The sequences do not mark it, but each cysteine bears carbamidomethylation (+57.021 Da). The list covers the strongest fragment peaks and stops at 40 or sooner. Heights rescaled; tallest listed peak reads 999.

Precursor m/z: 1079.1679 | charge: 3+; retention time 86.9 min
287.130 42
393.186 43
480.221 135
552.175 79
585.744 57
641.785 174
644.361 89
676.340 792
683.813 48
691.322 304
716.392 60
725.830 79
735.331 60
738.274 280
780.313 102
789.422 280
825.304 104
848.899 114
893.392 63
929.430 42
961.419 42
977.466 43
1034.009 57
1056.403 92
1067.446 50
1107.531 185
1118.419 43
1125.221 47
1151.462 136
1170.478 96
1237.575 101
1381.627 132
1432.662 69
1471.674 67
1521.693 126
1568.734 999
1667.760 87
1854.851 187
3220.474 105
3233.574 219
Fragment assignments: y3 +MSR (393.186), y4 +S (480.221), y6 +PV (676.340), y7 +L (789.422), y11 (1237.575), y13 +YA (1471.674), y14 +P (1568.734), y15^2 +Q (848.899), y17 +SA (1854.851), y18^2 +V (977.466), y19^2 +L (1034.009), b5 (552.175), b7 +SV (738.274), b8 +S (825.304), b11 +SGS (1056.403), b14 +LLV (1381.627), b17 +SAQ (1667.760), b12-H2O (1151.462), b16-H2O (1521.693)
Sequence: AM[Oxidation]M[Oxidation]EGSVSSGSLLVSAQPYAEDGFLPVSMSR [0.99]
PTMs: oxidation on M2 and oxidation on M3
Chemical formula: C137H219N35O49S3
Error: -2.0 ppm
Bonds covered: 15 of 30
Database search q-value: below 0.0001
Measured neutral mass: 3234.482 Da
Order not shown by the fragments: A1-G5, S6-V7, S9-S11, S15-A16, Y19-A20, E21-F24, P26-V27, M29-R31

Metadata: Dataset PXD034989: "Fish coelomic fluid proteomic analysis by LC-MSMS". The digesting enzyme was trypsin. Data acquired on timsTOF Pro.